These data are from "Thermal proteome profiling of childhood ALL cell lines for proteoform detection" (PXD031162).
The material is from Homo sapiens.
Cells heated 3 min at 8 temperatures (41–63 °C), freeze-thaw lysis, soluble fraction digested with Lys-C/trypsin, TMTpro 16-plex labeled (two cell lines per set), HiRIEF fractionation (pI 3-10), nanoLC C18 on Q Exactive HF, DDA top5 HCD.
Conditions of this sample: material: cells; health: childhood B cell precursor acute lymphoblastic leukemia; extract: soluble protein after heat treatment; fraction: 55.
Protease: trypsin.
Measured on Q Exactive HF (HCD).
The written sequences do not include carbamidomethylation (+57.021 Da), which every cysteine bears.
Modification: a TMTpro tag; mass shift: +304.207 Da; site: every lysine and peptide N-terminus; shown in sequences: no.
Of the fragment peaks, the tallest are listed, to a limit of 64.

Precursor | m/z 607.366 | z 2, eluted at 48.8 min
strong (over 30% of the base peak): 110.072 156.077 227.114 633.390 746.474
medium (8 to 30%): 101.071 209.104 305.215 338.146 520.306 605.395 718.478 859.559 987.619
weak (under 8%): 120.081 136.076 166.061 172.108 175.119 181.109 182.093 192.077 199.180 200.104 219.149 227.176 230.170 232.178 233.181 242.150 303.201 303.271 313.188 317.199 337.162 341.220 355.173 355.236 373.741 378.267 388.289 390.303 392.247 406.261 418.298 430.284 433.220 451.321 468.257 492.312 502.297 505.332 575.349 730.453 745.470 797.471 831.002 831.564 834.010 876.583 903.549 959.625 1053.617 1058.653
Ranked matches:
1. TNLLLQAH	0.99
Chemical formula: C48[13C]7H93N13[15N]2O15
Monoisotopic mass: 1212.7151 Da
Bond coverage: 7 of 7
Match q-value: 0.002
Protein match: U5 small nuclear ribonucleoprotein 200 kDa helicase (SNRNP200, O75643)
Position in protein: 1891-1898
Taxon: Homo sapiens
Neutral mass: 1212.717 Da
Order not fixed by the main ion series: none
Identified fragments:
156.077: y1
227.114: y2
355.173: y3
468.257: y4
406.261: b1
520.306: b2
633.390: b3
746.474: b4
859.559: b5
987.619: b6
1058.653: b7
209.104: y2-H2O
337.162: y3-H2O
338.146: y3-NH3
502.297: b2-H2O
378.267: a1
492.312: a2
605.395: a3
718.478: a4
831.564: a5
959.625: a6
172.108: int(QA-CO)
199.180: int(LL-CO)
200.104: int(QA)
227.176: int(LL)
242.150: int(LQ)
313.188: int(LQA)
341.220: int(NLL)
355.236: int(LLQ)
101.071: imm. Q
110.072: imm. H
305.215: intact tag